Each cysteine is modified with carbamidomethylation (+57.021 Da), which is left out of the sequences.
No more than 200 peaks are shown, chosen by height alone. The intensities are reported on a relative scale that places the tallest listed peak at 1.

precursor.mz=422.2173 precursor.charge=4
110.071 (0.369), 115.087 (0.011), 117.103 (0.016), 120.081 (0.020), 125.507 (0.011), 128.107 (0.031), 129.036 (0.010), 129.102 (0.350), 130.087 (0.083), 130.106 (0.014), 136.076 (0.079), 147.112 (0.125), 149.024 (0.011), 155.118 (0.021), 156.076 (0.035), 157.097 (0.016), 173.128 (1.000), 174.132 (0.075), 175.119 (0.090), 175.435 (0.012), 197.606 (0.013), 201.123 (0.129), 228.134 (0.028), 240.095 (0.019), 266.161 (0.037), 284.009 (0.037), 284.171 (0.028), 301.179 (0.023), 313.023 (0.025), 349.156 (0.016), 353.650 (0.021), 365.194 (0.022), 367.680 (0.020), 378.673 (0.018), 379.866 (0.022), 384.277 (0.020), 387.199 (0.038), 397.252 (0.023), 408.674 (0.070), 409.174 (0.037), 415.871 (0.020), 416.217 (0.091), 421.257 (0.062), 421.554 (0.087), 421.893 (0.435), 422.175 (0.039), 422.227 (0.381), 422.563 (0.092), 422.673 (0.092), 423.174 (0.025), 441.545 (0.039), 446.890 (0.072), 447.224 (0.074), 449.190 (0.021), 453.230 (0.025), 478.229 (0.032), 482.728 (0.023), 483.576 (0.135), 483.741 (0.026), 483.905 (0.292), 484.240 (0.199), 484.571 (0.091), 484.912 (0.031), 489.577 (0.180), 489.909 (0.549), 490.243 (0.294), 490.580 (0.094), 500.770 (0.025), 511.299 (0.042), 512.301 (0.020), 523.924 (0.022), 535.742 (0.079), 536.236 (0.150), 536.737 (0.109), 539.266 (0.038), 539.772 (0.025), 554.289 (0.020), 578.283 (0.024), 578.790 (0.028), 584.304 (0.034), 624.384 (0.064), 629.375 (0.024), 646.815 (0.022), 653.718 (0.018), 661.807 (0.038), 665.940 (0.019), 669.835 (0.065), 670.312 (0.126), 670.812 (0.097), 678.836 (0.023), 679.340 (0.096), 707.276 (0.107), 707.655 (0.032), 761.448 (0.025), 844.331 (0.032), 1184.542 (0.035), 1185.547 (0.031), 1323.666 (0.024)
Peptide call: TVQGSGHQEHINIHK at M+1 (90%)
Chemical formula: C71H113N25O23
Bond coverage: 8 of 14
From protein: Src substrate cortactin (CTTN, Q14247)
Measured neutral mass: 1684.840 Da (M+1 peak)
Assignments: 147.112 = y1, 284.171 = y2, 397.252 = y3, 511.299 = y4, 624.384 = y5, 761.448 = y6, 678.836 = y12 2+, 201.123 = b2, 129.102 = y1-H2O, 130.087 = y1-NH3, 266.161 = y2-H2O, 500.770 = y8-H2O 2+, 669.835 = y12-H2O 2+, 173.128 = a2, 365.194 = int HIN, 110.071 = immonium H, 130.106 = y1-H2O 13C, 174.132 = a2 13C, 512.301 = y4 13C, 679.340 = y12 2+ 13C

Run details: The origin of the sample is Homo sapiens. The protein sample was treated with trypsin for digestion. The data were collected using HCD fragmentation.